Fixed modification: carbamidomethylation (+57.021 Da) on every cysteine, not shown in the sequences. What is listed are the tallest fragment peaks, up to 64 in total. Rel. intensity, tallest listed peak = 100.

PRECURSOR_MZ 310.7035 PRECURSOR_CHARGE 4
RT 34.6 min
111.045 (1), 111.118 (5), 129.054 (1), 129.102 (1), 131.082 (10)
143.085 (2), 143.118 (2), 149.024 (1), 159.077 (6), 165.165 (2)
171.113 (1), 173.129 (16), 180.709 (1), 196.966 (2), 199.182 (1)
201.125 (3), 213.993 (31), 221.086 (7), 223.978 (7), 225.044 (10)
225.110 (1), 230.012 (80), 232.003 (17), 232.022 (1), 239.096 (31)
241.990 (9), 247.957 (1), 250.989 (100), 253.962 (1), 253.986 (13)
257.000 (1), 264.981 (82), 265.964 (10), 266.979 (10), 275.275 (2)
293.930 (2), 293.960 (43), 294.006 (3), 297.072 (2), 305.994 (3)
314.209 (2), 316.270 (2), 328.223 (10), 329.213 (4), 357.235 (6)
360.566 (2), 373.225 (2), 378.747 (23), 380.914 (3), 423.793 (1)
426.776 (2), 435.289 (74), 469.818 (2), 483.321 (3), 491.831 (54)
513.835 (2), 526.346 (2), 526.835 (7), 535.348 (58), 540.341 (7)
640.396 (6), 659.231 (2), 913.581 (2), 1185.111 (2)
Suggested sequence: VASLLVKRTPR - 0.99
Modified residues: none
Formula: C55H102N18O14
Calculated monoisotopic mass: 1238.7823 Da
Explained intensity: 32%
Cleavages seen: 7 of 10
Protein: Hypoxanthine-guanine phosphoribosyltransferase (HPRT1, P00492)
Position in protein: 160-170
Protein's organism: Homo sapiens
Neutral mass: 1238.785 Da
Peak identities:
  143.12 a2
  171.11 b2
  314.21 int SLL
  328.22 y8^3+
  329.21 y5^2+
  357.24 y9^3+
  373.23 y3
  378.75 y6^2+
  380.91 y10^3+
  426.78 y7-NH3^2+
  435.29 y7^2+
  483.32 y8-NH3^2+
  491.83 y8^2+
  526.35 y9-H2O^2+
  526.84 y9-NH3^2+
  535.35 y9^2+
  640.40 y5-NH3

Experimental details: The sample material stems from Homo sapiens. Proteins were subjected to digestion with trypsin. These are HCD spectra.